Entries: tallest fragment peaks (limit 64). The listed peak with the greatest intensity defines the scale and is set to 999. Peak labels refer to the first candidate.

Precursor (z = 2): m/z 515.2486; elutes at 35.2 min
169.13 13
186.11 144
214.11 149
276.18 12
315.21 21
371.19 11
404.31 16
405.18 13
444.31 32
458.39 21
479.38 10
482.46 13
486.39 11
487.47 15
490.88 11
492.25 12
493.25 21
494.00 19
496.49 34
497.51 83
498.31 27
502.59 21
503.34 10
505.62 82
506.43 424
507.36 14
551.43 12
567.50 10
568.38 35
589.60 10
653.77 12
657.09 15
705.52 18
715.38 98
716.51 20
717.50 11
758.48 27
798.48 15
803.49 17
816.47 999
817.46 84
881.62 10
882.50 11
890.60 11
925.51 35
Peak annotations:
m/z 568.38: y(4)
m/z 715.38: y(5) +F
m/z 816.47: y(6) +T
m/z 458.39: y(7)++ +V
m/z 214.11: b(2) +NV
m/z 315.21: b(3) +T
m/z 444.31: b(4)-H2O
m/z 186.11: a(2)
m/z 506.43: prec-H2O++
m/z 716.51: y(5) M+1
m/z 817.46: y(6) M+1
Matches:
1. NVTFYEEK [almost certain, 99%]
Modifications: none | Matched intensity: 75% | Backbone bonds with an ion: 4 of 7 | From protein: 37-kD nucleoid-associated bacterial protein (CD630_10610, Q18AR5) | Organism: Clostridioides difficile

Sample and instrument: Sampled organism(s): Clostridioides difficile 630. Conditions of this sample: strain: 630Δerm; material: cells; extract: cytosolic protein fraction; medium: brain heart infusion (BHI) complex medium; time: late exponential phase; internal standard: 15N-labelled cells grown on 15N-CDCM. Protein digestion was performed with trypsin. The peptide ions were fragmented by CID; the mass spectrometer was LTQ Orbitrap Velos. Low-resolution MS/MS; allow 0.5 m/z on fragment masses.